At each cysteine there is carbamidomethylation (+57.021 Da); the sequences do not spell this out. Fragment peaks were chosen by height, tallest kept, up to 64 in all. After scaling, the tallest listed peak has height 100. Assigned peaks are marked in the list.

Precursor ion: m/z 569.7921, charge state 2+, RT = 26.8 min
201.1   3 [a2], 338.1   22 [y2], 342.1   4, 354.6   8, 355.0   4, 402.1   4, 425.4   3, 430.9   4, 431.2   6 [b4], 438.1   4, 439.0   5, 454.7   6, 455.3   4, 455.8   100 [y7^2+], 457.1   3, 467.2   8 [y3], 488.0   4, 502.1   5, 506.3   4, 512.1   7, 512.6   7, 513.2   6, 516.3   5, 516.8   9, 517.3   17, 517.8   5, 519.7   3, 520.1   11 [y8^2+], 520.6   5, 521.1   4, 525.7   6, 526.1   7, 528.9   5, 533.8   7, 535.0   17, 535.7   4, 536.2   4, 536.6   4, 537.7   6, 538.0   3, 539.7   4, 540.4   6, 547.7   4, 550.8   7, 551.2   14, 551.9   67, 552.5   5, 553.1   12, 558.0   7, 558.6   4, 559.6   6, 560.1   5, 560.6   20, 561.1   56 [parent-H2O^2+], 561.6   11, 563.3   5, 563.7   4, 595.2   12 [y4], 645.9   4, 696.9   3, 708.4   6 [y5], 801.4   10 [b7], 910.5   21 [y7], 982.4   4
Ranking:
1) VESDIKEYR (prob. 99%)
Modifications: none; Elemental formula: C49H79N13O18; Monoisotopic mass: 1137.5666 Da; Error: +2.7 ppm; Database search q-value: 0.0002; From protein: At1g18720/F6A14_17 (At1g18720, Q9M9U3); Species: Arabidopsis thaliana; Measured neutral mass: 1137.570 Da

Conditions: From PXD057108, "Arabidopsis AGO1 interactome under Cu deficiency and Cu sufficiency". Sample species: Arabidopsis thaliana. Conditions of this sample: strain: Col-0; material: seedlings; time: 12 days growth; extract: Strep-Tactin affinity purification of TST-AGO1 complexes. The protein sample was treated with trypsin for digestion. Fragmentation by CID; spectra measured on Orbitrap Fusion. Fragments were measured at unit resolution, so match them within 0.5 m/z.